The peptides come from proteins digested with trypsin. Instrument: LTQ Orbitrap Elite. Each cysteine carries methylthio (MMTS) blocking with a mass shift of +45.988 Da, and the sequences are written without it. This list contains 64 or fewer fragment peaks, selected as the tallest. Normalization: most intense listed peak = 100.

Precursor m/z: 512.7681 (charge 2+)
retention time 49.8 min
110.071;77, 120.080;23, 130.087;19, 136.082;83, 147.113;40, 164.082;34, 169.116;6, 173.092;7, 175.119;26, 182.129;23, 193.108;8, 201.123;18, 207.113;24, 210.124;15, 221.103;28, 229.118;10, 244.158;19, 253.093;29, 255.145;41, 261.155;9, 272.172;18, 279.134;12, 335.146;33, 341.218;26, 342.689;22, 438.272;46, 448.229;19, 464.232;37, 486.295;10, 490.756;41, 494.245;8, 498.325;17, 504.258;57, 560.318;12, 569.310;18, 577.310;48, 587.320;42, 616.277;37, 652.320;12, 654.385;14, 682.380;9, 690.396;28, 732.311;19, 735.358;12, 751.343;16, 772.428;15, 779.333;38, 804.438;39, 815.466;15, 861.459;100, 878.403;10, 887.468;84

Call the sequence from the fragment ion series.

Given a precursor m/z of 512.7681 and a charge of 2+, the neutral mass equals 1023.522 Da.

Starting from water plus a proton (19.018), the y series reads from the C-terminus:
y1 175.119: +156.101 = R
y2 272.172: +97.053 = P
y ion 577.310: +305.138 = a gap (residues unknown)
y ion 690.396: +113.086 = L/I
y ion 804.438: +114.042 = N
y ion 861.459: +57.021 = G
Between the last y ion and the whole peptide (MH+): 163.07 = possibly Y

In the b series, reading runs from the N-terminus and begins at a proton (1.007):
b1 164.082: +163.075 = possibly Y
b2 221.103: +57.021 = G
b3 335.146: +114.043 = N
b4 448.229: +113.083 = L/I
b6 652.320: +204.091 = a gap consistent with F + G
From the final b ion to the whole peptide (MH+ minus water): 354.20 = a gap (residues unknown)

Given the precursor mass, the b ion at 652.320 and the y ion at 272.172 break bonds that are 101.04 apart: T

So far the sequence reads <163.075>GNL<204.091>TPR, with masses in place of the unread parts. Each L may be isoleucine.

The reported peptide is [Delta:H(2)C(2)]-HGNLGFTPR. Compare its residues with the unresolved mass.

163.075 Da is [Delta:H(2)C(2)]-H, whose residues add up to 163.075.
204.091 Da is GF, whose residues add up to 204.090.
The peptide's calculated mass is 1023.525 Da.

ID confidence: highly likely, 85%
Assignments: imm H = 110.071, imm F = 120.080, b1 = 164.082, y1 = 175.119, a2 = 193.108, b2 = 221.103, y2-NH3 = 255.145, y2 = 272.172, b3 = 335.146, b4 = 448.229, precursor-NH3 2+ = 504.258, y5 = 577.310, b6 = 652.320, y6 = 690.396, b7-H2O = 735.358, y7 = 804.438, y8 = 861.459